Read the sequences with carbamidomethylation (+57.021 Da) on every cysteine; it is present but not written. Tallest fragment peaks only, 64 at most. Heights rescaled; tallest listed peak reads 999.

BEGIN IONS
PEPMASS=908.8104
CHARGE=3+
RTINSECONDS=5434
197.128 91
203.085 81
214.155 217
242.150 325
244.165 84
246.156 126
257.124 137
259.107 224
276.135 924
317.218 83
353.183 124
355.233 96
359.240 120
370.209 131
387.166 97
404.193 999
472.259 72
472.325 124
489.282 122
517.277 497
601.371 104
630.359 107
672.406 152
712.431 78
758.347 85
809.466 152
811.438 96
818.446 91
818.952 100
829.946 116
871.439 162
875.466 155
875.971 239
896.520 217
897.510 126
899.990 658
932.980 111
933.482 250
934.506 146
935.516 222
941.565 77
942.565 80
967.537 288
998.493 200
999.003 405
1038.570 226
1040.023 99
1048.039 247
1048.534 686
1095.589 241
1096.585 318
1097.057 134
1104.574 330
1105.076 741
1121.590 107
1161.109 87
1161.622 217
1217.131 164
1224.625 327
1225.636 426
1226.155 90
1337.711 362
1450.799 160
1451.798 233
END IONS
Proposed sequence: FQQIIVMDNGQIIEQGTHAELLAR - 0.99
Modified residues: none
Calculated monoisotopic mass: 2723.4065 Da
Intensity explained: 68%
Backbone bonds with an ion: 19 of 23
Protein match: Glutathione/L-cysteine transport system ATP-binding/permease protein CydC (cydC, P23886)
Residues: 539-562
Precursor neutral mass: 2723.409 Da
Peaks accounted for: 246.156 [y2], 359.240 [y3], 472.325 [y4], 601.371 [y5], 672.406 [y6], 809.466 [y7], 967.537 [y9], 1095.589 [y10], 1224.625 [y11], 1337.711 [y12], 1450.799 [y13], 818.446 [y15++], 875.466 [y16++], 932.980 [y17++], 998.493 [y18++], 1048.039 [y19++], 1104.574 [y20++], 1161.109 [y21++], 276.135 [b2], 404.193 [b3], 517.277 [b4], 630.359 [b5], 259.107 [b2-NH3], 387.166 [b3-NH3], 489.282 [a4], 214.155 [internal-QI-CO], 242.150 [internal-QI], 257.124 [internal-QQ], 355.233 [internal-QII], 370.209 [internal-QQI], 818.952 [y15++ 13C], 875.971 [y16++ 13C], 999.003 [y18++ 13C], 1096.585 [y10 13C], 1105.076 [y20++ 13C], 1225.636 [y11 13C], 1451.798 [y13 13C]

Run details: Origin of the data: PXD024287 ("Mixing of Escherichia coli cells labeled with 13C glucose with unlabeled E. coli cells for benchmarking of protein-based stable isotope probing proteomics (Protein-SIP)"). The biological material was derived from Escherichia coli. SDT lysis at 95 °C, FASP tryptic digestion; 400 ng peptides on a C18 precolumn and 50 cm PepMap C18 EASY-Spray column, 140 min gradient, Q Exactive Plus, MS1 resolution 70,000. Experimental condition: strain: K-12; material: cell pellet; medium: M9 minimal medium with glucose. Digestion of the proteins employed trypsin. The instrument in this experiment was Q Exactive Plus; ions were fragmented by HCD.